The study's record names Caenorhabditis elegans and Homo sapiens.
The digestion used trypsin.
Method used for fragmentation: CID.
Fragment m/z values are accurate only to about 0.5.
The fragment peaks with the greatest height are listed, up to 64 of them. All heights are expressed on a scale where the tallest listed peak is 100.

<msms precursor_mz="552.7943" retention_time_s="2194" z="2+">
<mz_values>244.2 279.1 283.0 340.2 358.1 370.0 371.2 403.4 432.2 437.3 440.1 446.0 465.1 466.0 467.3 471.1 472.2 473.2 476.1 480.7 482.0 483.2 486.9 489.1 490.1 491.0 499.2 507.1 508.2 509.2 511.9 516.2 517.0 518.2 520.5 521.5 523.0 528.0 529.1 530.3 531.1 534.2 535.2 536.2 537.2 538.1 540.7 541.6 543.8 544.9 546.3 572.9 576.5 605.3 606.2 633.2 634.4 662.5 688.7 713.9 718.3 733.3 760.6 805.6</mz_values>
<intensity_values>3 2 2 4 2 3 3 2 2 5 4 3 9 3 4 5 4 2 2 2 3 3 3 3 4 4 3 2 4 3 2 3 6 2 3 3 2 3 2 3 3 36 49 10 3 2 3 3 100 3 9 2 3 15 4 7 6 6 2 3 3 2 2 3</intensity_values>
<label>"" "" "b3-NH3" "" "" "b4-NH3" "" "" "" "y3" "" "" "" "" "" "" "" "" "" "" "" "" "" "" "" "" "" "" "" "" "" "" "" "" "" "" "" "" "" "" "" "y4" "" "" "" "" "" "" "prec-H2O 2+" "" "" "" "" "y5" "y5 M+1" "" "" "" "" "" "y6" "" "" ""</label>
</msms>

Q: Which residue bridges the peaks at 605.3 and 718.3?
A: Observed difference: 113.0. Matching residue: leucine or isoleucine (L/I). Residue mass: 113.1.

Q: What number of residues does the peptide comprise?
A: Residues: 10.

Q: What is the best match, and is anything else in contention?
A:
* QGNSLAPVYR (prob. 0.98)

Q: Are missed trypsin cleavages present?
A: It has none.

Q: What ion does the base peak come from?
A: The ion at m/z 543.8 is prec-H2O 2+, corresponding to the whole peptide after loss of water.